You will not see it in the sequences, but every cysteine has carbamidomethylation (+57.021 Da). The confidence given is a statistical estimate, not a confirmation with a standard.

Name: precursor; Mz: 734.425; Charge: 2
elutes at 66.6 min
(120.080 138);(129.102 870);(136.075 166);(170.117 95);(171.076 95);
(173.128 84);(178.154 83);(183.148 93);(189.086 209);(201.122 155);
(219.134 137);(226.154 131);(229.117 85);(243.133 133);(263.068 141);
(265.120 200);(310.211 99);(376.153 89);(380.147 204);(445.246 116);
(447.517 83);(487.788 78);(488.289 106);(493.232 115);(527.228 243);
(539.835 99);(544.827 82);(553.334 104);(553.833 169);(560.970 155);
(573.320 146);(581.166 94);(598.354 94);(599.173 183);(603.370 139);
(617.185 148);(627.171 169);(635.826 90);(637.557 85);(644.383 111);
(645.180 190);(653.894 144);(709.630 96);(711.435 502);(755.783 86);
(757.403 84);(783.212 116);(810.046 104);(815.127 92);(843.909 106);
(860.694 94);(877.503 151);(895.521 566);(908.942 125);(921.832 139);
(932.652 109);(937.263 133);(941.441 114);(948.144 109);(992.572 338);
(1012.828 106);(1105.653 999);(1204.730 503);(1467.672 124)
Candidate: KPTLSALPSPLVTSG - 99%
Chemical formula: C66H114N16O21; Theoretical neutral mass: 1466.8344 Da; Cleavages seen: 7 of 14; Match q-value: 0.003; Source protein: Leukocyte immunoglobulin-like receptor subfamily B member 4 (LILRB4, Q8NHJ6); Measured neutral mass: 1466.835 Da
Marked peaks:
- y6, 573.32
- y8, 757.40
- b2, 226.15
- b6, 598.35
- b7, 711.44
- b9, 895.52
- b10, 992.57
- b11, 1105.65
- b11²⁺, 553.33
- b12, 1204.73
- b9-H2O, 877.50
- b10-H2O²⁺, 487.79
- b11-NH3²⁺, 544.83
- b13-H2O²⁺, 644.38
- int PLV, 310.21

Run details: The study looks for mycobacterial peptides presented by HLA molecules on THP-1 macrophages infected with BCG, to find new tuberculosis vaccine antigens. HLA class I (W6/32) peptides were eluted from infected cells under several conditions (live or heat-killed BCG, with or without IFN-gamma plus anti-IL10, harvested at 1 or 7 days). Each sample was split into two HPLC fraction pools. Conditions of this sample: organism: Homo sapiens infected with Mycobacterium bovis BCG; strain: THP-1; material: macrophage-like cells (PMA-differentiated); treatment: infection with BCG-GFP; extract: HLA class I-bound peptides (W6/32 immunoprecipitation); fraction: pooled even HPLC fractions. Peptides analyzed as is, no protease digest. The instrument in this experiment was Orbitrap Fusion Lumos.